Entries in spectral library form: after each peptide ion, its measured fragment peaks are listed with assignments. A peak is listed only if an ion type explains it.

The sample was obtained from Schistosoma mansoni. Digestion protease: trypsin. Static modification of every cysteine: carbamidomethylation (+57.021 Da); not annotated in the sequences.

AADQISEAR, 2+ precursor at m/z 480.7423
86.097 100 imm L/I
115.087 18 a2
143.082 16 b2
158.093 4 y1-17
175.119 20 y1
246.156 15 y2
462.231 34 y4
575.316 24 y5
703.375 11 y6
818.404 17 y7
Chance of being right: 0.99

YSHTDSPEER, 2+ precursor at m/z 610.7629
110.071 86 imm H
175.119 32 y1
304.161 15 y2
617.288 42 y5
732.312 28 y6
833.361 100 y7
Chance of being right: 0.99